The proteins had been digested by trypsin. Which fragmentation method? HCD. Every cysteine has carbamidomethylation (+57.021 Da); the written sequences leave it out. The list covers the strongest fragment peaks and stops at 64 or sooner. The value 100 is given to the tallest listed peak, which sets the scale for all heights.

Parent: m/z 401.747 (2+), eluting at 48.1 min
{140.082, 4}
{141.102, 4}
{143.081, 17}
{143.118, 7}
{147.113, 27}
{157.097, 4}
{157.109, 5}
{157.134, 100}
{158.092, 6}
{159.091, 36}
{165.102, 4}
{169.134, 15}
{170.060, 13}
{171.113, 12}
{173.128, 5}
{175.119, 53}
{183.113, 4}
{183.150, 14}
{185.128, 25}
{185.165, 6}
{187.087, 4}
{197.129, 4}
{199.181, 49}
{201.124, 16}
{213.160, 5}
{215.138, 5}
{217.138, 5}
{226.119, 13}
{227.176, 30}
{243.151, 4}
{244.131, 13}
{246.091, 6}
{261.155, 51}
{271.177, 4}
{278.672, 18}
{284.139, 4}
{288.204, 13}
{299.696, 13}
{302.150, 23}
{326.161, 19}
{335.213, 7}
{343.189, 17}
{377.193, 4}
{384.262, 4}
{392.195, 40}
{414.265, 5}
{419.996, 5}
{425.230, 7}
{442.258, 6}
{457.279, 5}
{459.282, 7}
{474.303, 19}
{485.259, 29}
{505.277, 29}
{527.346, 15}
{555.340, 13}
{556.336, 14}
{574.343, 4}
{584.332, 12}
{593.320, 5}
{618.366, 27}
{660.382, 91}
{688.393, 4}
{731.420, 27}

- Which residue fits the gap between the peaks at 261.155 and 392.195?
  A difference of 131.040 is observed; it matches methionine (M), residue mass 131.040.

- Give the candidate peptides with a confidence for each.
  ALLLMNK
Assignment confidence: confident

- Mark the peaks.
  147.113 y1, 261.155 y2, 392.195 y3, 505.277 y4, 618.366 y5, 185.128 b2, 244.131 y2-17, 157.134 a2

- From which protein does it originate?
  Vanin 2 (VNN1, A0A5F5Q314), residues 50 to 56; the same sequence is also encoded elsewhere (other genes: 3).